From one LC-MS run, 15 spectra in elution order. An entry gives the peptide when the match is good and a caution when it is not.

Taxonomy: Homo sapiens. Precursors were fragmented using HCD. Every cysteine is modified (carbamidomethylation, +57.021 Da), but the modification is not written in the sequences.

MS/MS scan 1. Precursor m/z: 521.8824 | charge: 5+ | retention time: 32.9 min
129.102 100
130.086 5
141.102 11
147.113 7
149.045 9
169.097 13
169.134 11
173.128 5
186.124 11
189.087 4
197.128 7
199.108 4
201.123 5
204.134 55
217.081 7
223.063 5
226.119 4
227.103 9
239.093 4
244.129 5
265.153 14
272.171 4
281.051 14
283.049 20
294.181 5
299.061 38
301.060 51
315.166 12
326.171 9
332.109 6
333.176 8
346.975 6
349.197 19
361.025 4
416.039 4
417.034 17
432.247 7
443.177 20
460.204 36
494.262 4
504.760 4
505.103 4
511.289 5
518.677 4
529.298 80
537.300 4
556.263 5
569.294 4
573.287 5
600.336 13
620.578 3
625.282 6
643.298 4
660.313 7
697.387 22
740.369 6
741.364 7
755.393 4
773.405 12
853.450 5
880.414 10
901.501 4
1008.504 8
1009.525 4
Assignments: y1 147.113, y2 204.134, y3 333.176, y4 432.247, y5 529.298, y5^2+ 265.153, y6 600.336, y7 697.387, y7^2+ 349.197, b2 244.129, b4 460.204, b5 573.287, b6 660.313, b7 773.405, b8 901.501, y1-H2O 129.102, y1-NH3 130.086, y2-H2O 186.124, y3-H2O 315.166, y5-H2O 511.289, b2-H2O 226.119, b2-NH3 227.103, b4-NH3 443.177, b5-NH3 556.263, b6-NH3 643.298, b7-H2O 755.393, int. PA-CO 141.102, int. PA 169.097, int. PV-CO 169.134, int. IS-CO 173.128, int. DT-CO 189.087, int. PV 197.128, int. IS 201.123, int. DT 217.081, int. PVE 326.171, int. DTD 332.109, int. PAPVE 494.262
First choice: KDTDISIKPEGVREPDKPAPVEGK, 99%
Error: -0.1 ppm
Cleavages seen: 13 of 23
From protein: Reticulon-1 (RTN1, Q16799)

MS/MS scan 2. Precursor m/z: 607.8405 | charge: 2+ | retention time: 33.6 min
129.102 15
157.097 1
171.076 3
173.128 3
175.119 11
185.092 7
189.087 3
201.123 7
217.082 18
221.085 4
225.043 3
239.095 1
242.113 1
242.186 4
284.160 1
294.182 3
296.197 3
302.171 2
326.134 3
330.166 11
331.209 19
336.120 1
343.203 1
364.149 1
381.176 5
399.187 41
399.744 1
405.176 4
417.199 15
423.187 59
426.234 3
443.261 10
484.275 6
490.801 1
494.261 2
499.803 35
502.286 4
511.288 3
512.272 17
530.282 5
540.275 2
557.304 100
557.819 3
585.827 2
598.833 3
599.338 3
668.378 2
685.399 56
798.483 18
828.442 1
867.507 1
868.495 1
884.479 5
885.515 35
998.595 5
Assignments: y1 175.119, y3 331.209, y5 557.304, y6 685.399, y6^2+ 343.203, y7 798.483, y7^2+ 399.744, y8 885.515, y8^2+ 443.261, y9 998.595, y9^2+ 499.803, b2 217.082, b3 330.166, b4 417.199, b5 530.282, b8 884.479, y5-NH3 540.275, y6-NH3 668.378, y8-H2O 867.507, y8-NH3 868.495, y9-H2O^2+ 490.801, b4-H2O 399.187, b5-H2O 512.272, a2 189.087, a3 302.171, a5 502.286, p-H2O^2+ 598.833, int. GV-CO 129.102, int. GV 157.097, int. IS-CO 173.128, int. IS 201.123, int. IK 242.186, p-H2O^2+ M+1 599.338
First choice: TDISIKPEGVR, 99%
Error: -0.2 ppm
Cleavages seen: 7 of 10
From protein: Reticulon-1 (RTN1, Q16799)

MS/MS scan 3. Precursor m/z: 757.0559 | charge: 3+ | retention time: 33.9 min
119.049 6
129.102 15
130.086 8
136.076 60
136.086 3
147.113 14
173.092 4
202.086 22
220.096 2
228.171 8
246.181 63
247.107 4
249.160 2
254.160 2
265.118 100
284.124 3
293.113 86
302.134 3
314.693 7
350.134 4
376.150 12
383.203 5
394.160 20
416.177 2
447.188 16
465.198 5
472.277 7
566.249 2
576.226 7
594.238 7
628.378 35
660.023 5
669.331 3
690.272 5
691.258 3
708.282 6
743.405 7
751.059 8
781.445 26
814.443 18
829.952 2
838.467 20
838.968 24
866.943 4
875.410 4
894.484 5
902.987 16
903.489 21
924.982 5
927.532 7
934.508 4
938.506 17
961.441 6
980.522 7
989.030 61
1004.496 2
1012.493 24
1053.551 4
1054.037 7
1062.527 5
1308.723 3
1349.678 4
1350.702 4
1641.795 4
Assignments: y1 147.113, y2 246.181, y4 472.277, y5 628.378, y5^2+ 314.693, y6 743.405, y7 814.443, y8 927.532, y12 1308.723, y14^2+ 781.445, y15^2+ 838.467, y16^2+ 902.987, y17^2+ 938.506, y18^2+ 989.030, y19^2+ 1053.551, b2 293.113, b3 394.160, b4 465.198, b5 594.238, b6 708.282, b8 961.441, b15 1641.795, b18^2+ 1012.493, y1-H2O 129.102, y1-NH3 130.086, y2-H2O 228.171, y15-NH3^2+ 829.952, y18-NH3^2+ 980.522, b3-H2O 376.150, b4-H2O 447.188, b5-H2O 576.226, b6-H2O 690.272, b6-NH3 691.258, a2 265.118, a5 566.249, p-H2O^3+ 751.059, int. TA 173.092, int. PR 254.160, int. ETA-H2O 284.124, int. ETA 302.134, int. RPE 383.203, int. TAEN 416.177, imm(Y) 136.076, y15^2+ M+1 838.968, y16^2+ M+1 903.489
First choice: YETAENPRPVGQLADRPEVK, 99%
Error: -1.8 ppm
Cleavages seen: 14 of 19
From protein: Reticulon-1 (RTN1, Q16799)

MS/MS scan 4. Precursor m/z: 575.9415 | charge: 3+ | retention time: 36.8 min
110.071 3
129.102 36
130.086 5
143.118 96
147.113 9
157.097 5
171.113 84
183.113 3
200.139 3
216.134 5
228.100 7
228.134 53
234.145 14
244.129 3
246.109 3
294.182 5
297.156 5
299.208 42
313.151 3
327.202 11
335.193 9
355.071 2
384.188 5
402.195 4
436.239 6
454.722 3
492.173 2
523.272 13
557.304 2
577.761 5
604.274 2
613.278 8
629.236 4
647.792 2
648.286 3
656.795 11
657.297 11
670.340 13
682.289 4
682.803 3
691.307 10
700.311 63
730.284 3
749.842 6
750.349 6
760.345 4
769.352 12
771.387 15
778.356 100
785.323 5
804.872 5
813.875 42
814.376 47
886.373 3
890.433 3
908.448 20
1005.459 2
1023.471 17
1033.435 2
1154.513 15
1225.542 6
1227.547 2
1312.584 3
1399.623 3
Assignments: y1 147.113, y2 234.145, y3 335.193, y4 436.239, y5 523.272, y6 670.340, y7 771.387, y8 908.448, y8^2+ 454.722, y9 1023.471, y10 1154.513, y10^2+ 577.761, y11 1225.542, y11^2+ 613.278, y12 1312.584, y12^2+ 656.795, y13 1399.623, y13^2+ 700.311, y14^2+ 749.842, y15^2+ 778.356, y16^2+ 813.875, b2 171.113, b3 228.134, b4 327.202, y1-H2O 129.102, y1-NH3 130.086, y2-H2O 216.134, y8-H2O 890.433, y9-H2O 1005.459, y11-H2O^2+ 604.274, y12-H2O^2+ 647.792, y12-NH3^2+ 648.286, y13-H2O^2+ 691.307, y15-H2O^2+ 769.352, y16-H2O^2+ 804.872, a2 143.118, a3 200.139, a4 299.208, int. GV 157.097, int. GVS 244.129, int. SSA 246.109, imm(H) 110.071, y12^2+ M+1 657.297, y14^2+ M+1 750.349, y16^2+ M+1 814.376
First choice: VAGVSSAMDHTFSTTSK, 99%
Error: -0.7 ppm
Cleavages seen: 16 of 16
From protein: Reticulon-1 (RTN1, Q16799)

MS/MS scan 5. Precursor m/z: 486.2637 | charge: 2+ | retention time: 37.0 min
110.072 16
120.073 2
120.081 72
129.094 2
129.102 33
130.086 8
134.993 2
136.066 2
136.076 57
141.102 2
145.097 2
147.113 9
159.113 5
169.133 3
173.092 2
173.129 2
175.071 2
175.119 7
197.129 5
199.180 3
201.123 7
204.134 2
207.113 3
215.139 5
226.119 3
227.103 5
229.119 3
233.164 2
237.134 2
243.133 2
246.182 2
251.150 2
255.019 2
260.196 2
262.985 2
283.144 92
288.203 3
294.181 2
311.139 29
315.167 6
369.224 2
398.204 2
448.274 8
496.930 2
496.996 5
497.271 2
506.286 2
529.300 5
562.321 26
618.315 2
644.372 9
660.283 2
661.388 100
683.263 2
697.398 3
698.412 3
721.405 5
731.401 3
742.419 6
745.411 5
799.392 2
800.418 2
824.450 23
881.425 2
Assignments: y1 147.113, y2 260.196, y4 448.274, y5 562.321, y6 661.388, y7 824.450, b2 311.139, y1-H2O 129.102, y1-NH3 130.086, a2 283.144, int. TL-H2O 197.129, int. TL 215.139, imm(F) 120.081, imm(Y) 136.076
First choice: FYVNSTLK, 99%
Error: +0.5 ppm
Cleavages seen: 6 of 7
From protein: Reticulon-1 (RTN1, Q16799)

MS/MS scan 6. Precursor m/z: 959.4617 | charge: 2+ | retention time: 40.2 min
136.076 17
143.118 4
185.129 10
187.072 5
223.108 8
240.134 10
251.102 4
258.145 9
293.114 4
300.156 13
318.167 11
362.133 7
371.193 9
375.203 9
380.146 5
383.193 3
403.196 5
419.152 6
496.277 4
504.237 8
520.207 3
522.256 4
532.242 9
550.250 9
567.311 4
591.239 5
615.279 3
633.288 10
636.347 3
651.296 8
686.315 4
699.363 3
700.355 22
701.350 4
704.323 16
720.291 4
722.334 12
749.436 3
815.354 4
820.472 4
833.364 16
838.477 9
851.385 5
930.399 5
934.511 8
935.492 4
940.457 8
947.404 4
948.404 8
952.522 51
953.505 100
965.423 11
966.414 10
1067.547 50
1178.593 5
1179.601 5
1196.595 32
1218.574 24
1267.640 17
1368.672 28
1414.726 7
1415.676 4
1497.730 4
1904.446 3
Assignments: y3 318.167, y5 504.237, y7 700.355, y9 953.505, y10 1067.547, y11 1196.595, y12 1267.640, y13 1368.672, y14 1497.730, b3 258.145, b5 550.250, b6 651.296, b7 722.334, b8 851.385, b9 965.423, b11 1218.574, y2-H2O 187.072, y3-H2O 300.156, y9-H2O 935.492, y11-H2O 1178.593, b3-H2O 240.134, b4-H2O 403.196, b5-H2O 532.242, b6-H2O 633.288, b7-H2O 704.323, b8-H2O 833.364, b9-H2O 947.404, b9-NH3 948.404, a2 143.118, a5 522.256, int. LA 185.129, int. SY-CO 223.108, int. SY 251.102, int. YE 293.114, int. SYE-H2O 362.133, int. GQ(deam)LA 371.193, int. SYE 380.146, int. PVGQ(deam) 383.193, int. PVGQ(deam)L 496.277, int. PVGQ(deam)LA 567.311, int. PRPVGQ(deam) 636.347, imm(Y) 136.076, y11-H2O M+1 1179.601
First choice: GLSYETAENPRPVGQ(deam)LAD, 90%; alternatively GLSYETAEN(deam)PRPVGQLAD, 10%
Error: -1.4 ppm
Cleavages seen: 10 of 17
From protein: Reticulon-1 (RTN1, Q16799)

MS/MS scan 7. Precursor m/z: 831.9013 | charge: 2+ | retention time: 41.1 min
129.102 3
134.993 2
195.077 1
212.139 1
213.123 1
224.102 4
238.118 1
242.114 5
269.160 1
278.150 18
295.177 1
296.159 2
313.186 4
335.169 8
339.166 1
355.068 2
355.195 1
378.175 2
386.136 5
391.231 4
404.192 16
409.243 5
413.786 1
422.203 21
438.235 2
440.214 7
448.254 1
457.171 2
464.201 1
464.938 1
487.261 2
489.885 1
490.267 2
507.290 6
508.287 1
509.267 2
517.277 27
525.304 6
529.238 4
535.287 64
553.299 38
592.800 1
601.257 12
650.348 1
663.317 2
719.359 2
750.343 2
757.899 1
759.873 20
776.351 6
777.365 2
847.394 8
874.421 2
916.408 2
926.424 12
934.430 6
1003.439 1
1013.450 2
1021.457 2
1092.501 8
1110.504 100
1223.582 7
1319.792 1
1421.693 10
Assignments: y5 464.201, y6 601.257, y9 926.424, y10 1013.450, y11 1110.504, y12 1223.582, y14 1421.693, y15^2+ 759.873, b3 242.114, b4 339.166, b5 440.214, b6 553.299, b7 650.348, y11-H2O 1092.501, b3-H2O 224.102, b5-H2O 422.203, b6-H2O 535.287, a6 525.304, int. PPT-H2O 278.150, int. PPT 296.159, int. PPTI 409.243
First choice: SGPPTIPSPLDHEASSA, 99%
Error: -1.0 ppm
Cleavages seen: 9 of 16
From protein: Reticulon-1 (RTN1, Q16799)

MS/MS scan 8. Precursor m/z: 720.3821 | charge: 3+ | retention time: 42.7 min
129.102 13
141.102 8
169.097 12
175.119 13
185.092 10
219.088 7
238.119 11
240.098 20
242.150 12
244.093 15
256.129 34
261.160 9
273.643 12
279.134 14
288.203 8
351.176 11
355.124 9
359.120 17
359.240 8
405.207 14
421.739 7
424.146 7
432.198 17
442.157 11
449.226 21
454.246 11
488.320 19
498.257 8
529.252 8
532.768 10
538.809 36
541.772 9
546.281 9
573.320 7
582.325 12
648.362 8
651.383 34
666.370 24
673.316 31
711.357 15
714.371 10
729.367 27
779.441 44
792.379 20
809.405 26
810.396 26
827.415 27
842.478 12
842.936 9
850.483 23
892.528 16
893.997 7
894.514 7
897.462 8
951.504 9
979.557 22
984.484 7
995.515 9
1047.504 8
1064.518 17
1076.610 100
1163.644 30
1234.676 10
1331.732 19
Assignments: y1 175.119, y2 288.203, y4 488.320, y5 651.383, y6 779.441, y7 892.528, y8 979.557, y9 1076.610, y9^2+ 538.809, y10 1163.644, y10^2+ 582.325, y11 1234.676, y12 1331.732, y12^2+ 666.370, y10-H2O^2+ 573.320, b2-H2O 219.088, b5-H2O 432.198, b6-H2O 529.252, b9-H2O 810.396, p-H2O^3+ 714.371, int. PA-CO 141.102, int. PA 169.097, int. PS 185.092, int. SPA-H2O 238.119, int. IQ 242.150, int. SPA 256.129, int. HVGG 351.176
First choice: (ac)-GHVGGPPPSPASPSIQYSILR, 99%
Error: +3.4 ppm
Cleavages seen: 11 of 20
From protein: Reticulon-1 (RTN1, Q16799)

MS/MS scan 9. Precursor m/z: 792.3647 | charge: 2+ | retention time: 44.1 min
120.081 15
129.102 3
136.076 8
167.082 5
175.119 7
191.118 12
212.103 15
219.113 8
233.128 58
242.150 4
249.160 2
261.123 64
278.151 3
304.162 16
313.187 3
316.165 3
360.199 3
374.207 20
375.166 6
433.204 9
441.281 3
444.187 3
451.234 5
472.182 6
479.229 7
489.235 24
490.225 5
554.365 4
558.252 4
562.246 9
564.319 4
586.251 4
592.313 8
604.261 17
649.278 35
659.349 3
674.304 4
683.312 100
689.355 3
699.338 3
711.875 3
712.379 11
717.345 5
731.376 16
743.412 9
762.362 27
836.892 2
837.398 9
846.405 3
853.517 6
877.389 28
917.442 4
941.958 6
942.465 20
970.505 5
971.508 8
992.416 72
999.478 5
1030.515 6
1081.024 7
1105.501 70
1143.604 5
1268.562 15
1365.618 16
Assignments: y1 175.119, y2 304.162, y3 433.204, y4 562.246, y5 649.278, y6 762.362, y7 877.389, y8 992.416, y9 1105.501, y10 1268.562, y11 1365.618, y11^2+ 683.312, b2 219.113, b3 316.165, b4 479.229, b5 592.313, y11-H2O^2+ 674.304, b8-H2O 917.442, a2 191.118, a4 451.234, a5 564.319, int. PY-CO 233.128, int. PY 261.123, int. PYI 374.207, int. PYID 489.235, int. PYIDD 604.261, int. PYIDDL 717.345, imm(F) 120.081, imm(Y) 136.076
First choice: FAPYIDDLSEEQ(deam)R, 99%
Error: -0.2 ppm
Cleavages seen: 11 of 12
From protein: Reticulon-1 (RTN1, Q16799)

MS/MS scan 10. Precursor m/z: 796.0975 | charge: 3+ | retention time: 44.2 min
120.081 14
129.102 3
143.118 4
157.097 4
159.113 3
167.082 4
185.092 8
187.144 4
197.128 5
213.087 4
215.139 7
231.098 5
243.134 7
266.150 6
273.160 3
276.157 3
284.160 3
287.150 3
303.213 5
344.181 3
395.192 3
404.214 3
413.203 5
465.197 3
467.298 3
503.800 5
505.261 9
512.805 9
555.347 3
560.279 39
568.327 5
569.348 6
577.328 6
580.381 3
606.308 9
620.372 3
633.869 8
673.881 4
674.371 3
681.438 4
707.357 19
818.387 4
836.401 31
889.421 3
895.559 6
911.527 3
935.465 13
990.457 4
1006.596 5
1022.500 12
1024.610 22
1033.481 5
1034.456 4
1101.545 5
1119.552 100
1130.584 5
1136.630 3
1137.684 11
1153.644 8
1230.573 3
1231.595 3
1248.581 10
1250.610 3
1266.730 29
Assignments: y2 276.157, y3 404.214, y4 505.261, y5 606.308, y6 707.357, y7 836.401, y8 935.465, y9 1022.500, y10 1119.552, y10^2+ 560.279, y1-H2O 129.102, y7-H2O 818.387, y10-H2O 1101.545, y11-H2O 1230.573, b12-H2O^2+ 673.881, b12-NH3^2+ 674.371, int. PS-CO 157.097, int. PS-H2O 167.082, int. PS 185.092, int. IT-CO 187.144, int. PV 197.128, int. TE-H2O 213.087, int. IT 215.139, int. TE 231.098, int. EI 243.134, int. PSV-H2O 266.150, int. PSV 284.160, int. LTE 344.181, int. EPSV 413.203
First choice: (ac)-TPVKITLTEIEPSVETTTQEK, 90%
Error: +7.5 ppm
Cleavages seen: 9 of 20
From protein: Reticulon-1 (RTN1, Q16799)

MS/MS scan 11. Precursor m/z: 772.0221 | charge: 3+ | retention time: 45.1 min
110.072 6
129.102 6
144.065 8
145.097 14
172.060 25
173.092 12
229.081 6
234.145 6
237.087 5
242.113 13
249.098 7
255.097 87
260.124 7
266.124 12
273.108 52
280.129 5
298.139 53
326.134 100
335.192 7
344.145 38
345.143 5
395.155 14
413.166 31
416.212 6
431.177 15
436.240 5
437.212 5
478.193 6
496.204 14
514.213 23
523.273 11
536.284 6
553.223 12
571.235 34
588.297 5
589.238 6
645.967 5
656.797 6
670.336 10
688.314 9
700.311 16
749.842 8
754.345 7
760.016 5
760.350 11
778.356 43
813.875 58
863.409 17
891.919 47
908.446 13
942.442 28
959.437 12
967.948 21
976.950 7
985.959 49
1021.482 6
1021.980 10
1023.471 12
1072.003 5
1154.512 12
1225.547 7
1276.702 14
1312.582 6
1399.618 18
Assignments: y2 234.145, y3 335.192, y4 436.240, y5 523.273, y6 670.336, y8 908.446, y9 1023.471, y10 1154.512, y11 1225.547, y12 1312.582, y12^2+ 656.797, y13 1399.618, y13^2+ 700.311, y14^2+ 749.842, y15^2+ 778.356, y16^2+ 813.875, y17^2+ 863.409, y18^2+ 891.919, y19^2+ 942.442, y20^2+ 985.959, y21^2+ 1021.482, y22^2+ 1072.003, b1 172.060, b2 273.108, b3 344.145, b4 431.177, b7 688.314, y1-H2O 129.102, y20-H2O^2+ 976.950, b2-H2O 255.097, b3-H2O 326.134, b4-H2O 413.166, b5-H2O 514.213, b6-H2O 571.235, a1 144.065, int. TA-CO 145.097, int. TA 173.092, int. TAS-H2O 242.113, int. TAS 260.124, imm(H) 110.072, y21^2+ M+1 1021.980
First choice: (ac)-ETASTGVAGVSSAMDHTFSTTSK, 99%
Error: +0.6 ppm
Cleavages seen: 20 of 22
From protein: Reticulon-1 (RTN1, Q16799)

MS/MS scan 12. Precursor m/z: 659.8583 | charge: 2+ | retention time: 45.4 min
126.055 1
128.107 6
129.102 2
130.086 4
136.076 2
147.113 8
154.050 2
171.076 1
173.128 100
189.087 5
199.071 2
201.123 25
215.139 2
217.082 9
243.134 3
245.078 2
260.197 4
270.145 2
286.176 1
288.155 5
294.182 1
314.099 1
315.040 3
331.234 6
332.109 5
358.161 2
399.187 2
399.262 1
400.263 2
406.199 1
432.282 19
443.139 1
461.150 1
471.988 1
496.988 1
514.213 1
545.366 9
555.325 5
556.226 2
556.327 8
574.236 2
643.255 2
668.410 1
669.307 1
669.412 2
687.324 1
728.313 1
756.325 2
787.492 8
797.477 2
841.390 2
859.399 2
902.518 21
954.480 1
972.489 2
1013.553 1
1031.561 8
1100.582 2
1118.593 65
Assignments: y1 147.113, y2 260.197, y3 331.234, y4 432.282, y5 545.366, y7 787.492, y8 902.518, y9 1031.561, y10 1118.593, b2 201.123, b3 288.155, y1-H2O 129.102, y1-NH3 130.086, y9-H2O 1013.553, y10-H2O 1100.582, b3-H2O 270.145, b4-H2O 399.187, b5-H2O 514.213, b6-H2O 643.255, a2 173.128, int. SE-CO 189.087, int. SE-H2O 199.071, int. IT 215.139, int. SE 217.082, int. EL 243.134, int. ED 245.078, int. ITA 286.176, int. SED-H2O 314.099, int. SED 332.109, int. DEL 358.161, int. LITA 399.262, int. SEDE 461.150
First choice: SISEDELITAIK, 99%
Error: -0.5 ppm
Cleavages seen: 9 of 11
From protein: Reticulon-1 (RTN1, Q16799)

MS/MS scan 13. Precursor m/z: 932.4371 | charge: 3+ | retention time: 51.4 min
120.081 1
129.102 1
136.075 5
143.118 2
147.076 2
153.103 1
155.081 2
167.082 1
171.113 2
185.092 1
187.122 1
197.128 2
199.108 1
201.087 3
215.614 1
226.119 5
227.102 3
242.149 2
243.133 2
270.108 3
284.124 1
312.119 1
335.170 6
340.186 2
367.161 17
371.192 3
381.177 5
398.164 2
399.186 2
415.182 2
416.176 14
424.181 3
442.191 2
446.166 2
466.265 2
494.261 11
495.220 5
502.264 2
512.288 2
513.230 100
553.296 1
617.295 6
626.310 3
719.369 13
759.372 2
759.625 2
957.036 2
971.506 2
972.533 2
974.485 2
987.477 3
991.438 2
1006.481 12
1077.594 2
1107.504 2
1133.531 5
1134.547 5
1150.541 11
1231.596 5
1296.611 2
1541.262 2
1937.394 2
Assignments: y2 147.076, y5 416.176, y6 513.230, y7 626.310, y11 1006.481, y12 1134.547, y13 1231.596, b2 171.113, b3 242.149, b4 371.192, b8 759.372, b10 987.477, b11 1150.541, y5-H2O 398.164, y6-H2O 495.220, b2-H2O 153.103, a2 143.118, int. PG 155.081, int. PS-H2O 167.082, int. PS 185.092, int. EP-CO 199.108, int. AE 201.087, int. PQ 226.119, int. EP 227.102, int. EL 243.133, int. PGD 270.108, int. EPG 284.124, int. PEL 340.186, int. PPGD 367.161, int. PGPE 381.177, int. PSTE 415.182, int. PPGDG 424.181, int. PGPEL 494.261, int. PGSFL 502.264, int. PGSFLD 617.295, imm(F) 120.081, imm(Y) 136.075
First choice: GLAEPGSFLDYPSTEPQPGPELPPGDGA, 90%
Error: -2.8 ppm
Cleavages seen: 13 of 27
From protein: Reticulon-1 (RTN1, Q16799)

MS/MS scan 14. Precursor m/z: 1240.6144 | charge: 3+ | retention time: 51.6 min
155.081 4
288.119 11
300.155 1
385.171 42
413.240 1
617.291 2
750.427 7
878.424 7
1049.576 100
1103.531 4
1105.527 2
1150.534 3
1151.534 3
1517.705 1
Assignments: y3 288.119, y4 385.171, y9 878.424, y11 1103.531, y15 1517.705, int. PGSFLD 617.291
First choice: AEERAPSRRGLAEPGSFLDYPSTEPQPGPELPPGD, 60%

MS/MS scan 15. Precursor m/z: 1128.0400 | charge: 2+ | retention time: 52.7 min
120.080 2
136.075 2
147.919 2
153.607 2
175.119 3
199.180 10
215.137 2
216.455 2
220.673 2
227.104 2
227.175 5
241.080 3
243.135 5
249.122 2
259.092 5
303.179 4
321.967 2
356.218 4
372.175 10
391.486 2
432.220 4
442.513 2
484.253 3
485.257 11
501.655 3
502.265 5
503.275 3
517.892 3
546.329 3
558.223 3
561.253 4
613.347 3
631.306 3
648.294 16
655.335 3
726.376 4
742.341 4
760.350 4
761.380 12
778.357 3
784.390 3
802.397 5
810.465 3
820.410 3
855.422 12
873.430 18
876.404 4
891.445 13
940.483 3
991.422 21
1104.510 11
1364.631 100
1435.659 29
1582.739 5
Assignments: y1 175.119, y2 303.179, y3 432.220, y5 648.294, y6 761.380, y7 876.404, y8 991.422, y9 1104.510, y11 1364.631, y12 1435.659, y13 1582.739, b2 227.175, b3 356.218, b4 485.257, b7 820.410, b8 891.445, b6-H2O 655.335, b7-H2O 802.397, b8-H2O 873.430, a2 199.180, int. LE-CO 215.137, int. EE-H2O 241.080, int. LE 243.135, int. TF 249.122, int. EE 259.092, int. LEE 372.175, imm(F) 120.080, imm(Y) 136.075
First choice: LLEESTFAPYIDDLSEEQR, 99%
Error: +0.6 ppm
Cleavages seen: 14 of 18
From protein: Reticulon-1 (RTN1, Q16799)